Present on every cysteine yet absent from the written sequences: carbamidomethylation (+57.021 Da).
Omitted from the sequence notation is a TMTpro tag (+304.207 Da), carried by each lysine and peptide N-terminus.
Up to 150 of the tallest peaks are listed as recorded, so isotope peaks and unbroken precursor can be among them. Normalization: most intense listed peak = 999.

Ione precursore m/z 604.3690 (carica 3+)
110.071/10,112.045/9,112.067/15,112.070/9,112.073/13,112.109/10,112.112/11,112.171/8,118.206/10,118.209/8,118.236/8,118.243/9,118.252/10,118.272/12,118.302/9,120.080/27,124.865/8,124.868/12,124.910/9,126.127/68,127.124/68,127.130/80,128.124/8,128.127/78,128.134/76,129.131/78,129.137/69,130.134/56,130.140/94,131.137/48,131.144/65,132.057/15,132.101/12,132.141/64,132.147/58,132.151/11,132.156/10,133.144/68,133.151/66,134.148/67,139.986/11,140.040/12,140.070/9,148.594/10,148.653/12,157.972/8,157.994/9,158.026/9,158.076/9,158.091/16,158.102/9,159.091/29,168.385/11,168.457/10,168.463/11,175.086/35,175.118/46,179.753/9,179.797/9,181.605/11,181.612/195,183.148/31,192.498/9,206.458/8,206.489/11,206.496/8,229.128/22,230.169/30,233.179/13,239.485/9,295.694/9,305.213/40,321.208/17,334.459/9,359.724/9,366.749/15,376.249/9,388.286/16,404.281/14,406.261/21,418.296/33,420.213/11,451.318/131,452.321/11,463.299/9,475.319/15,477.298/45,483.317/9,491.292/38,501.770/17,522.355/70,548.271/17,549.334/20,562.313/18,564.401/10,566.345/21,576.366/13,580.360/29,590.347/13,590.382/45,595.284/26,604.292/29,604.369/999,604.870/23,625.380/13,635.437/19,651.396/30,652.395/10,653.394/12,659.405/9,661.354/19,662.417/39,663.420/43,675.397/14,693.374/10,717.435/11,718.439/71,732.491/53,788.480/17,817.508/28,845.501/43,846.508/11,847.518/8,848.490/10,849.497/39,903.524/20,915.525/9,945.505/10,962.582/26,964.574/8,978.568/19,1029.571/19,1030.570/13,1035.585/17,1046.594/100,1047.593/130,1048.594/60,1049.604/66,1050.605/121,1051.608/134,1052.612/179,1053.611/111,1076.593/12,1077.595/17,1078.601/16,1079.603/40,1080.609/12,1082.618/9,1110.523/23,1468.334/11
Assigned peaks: y(1)+ +K at 451.318 | y(2)+ +A at 522.355 | y(3)+ +L at 635.437 | y(4)+ +P at 732.491 | y(4)++ at 366.749 | b(1)+ +T at 406.261 | b(2)+ +A at 477.298 | b(3)+ +L at 590.382 | b(4)+ +Q at 718.439 | b(5)+ +V at 817.508 | b(6)+ +F at 964.574 | b(7)+ +D at 1079.603 | a(7)+ at 1051.608 | parent+++ at 604.369 | imm(F) at 120.080 | whole tag at 305.213 | reporter at 126.127 | reporter at 127.124 | reporter at 127.130 | reporter at 128.124 | reporter at 128.127 | reporter at 128.134 | reporter at 129.131 | reporter at 129.137 | reporter at 130.134 | reporter at 130.140 | reporter at 131.137 | reporter at 131.144 | reporter at 132.141 | reporter at 132.147 | reporter at 132.151 | reporter at 133.144 | reporter at 133.151 | reporter at 134.148 | y(1)+ isotope at 452.321 | b(7)+ isotope at 1080.609
ID: TALQVFDPLAK (confidence 99%)
PTMs: only the fixed ones
Molecular formula: C72[13C]14H141N15[15N]4O22
Calculated monoisotopic mass: 1810.0850 Da
Bond coverage: 10 of 10
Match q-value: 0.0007
From protein: Synaptojanin-2 (SYNJ2, O15056)
Organism: Homo sapiens
Neutral mass: 1810.085 Da
Order not fixed by the main ion series: none

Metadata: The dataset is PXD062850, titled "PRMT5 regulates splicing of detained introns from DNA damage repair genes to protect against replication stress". The sample originates from Homo sapiens. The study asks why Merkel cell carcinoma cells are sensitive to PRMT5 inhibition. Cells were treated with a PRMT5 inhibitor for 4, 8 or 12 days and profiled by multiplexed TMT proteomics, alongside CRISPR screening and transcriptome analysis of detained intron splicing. Sample conditions: material: Merkel cell carcinoma cells. Cleaved with trypsin. Acquired on Orbitrap Eclipse with HCD.